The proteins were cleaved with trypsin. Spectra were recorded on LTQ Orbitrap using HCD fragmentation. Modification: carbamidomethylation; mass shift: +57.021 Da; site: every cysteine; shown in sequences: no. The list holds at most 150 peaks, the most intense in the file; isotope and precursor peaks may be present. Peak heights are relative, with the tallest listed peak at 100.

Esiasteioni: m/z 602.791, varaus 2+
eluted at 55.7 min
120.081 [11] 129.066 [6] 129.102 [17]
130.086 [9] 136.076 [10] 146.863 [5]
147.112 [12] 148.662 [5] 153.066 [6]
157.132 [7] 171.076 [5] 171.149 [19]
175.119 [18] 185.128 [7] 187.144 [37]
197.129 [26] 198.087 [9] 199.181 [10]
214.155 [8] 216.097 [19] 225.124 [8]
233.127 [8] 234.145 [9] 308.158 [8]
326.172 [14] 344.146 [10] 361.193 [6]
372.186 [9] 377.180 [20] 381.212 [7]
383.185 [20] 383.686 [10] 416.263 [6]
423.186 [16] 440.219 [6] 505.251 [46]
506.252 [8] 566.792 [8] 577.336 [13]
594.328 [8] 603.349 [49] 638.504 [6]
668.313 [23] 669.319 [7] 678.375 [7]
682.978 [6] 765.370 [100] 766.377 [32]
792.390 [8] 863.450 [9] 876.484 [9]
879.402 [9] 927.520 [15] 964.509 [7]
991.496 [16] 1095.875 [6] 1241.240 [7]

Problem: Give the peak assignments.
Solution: 175.119 is y1 +R, 361.193 is y2 +W, 505.251 is y4 +GS, 668.313 is y5 +Y, 765.370 is y6 +P, 383.185 is y6^2+, 879.402 is y7 +N, 225.124 is b2 +(pyro)-QL, 326.172 is b3 +T, 440.219 is b4 +N, 308.158 is b3-H2O, 423.186 is b4-NH3, 197.129 is a2, 198.087 is TN-H2O internal, 216.097 is TN internal, 136.076 is Y immonium, 383.686 is y6^2+ isotope, 506.252 is y4 isotope, 669.319 is y5 isotope, 766.377 is y6 isotope

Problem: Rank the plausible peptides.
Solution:
- (pyro)-QLTNPYGSWR (near certain, 99%)

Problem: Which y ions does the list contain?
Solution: y1, y2, y4, y5, y6 and y7.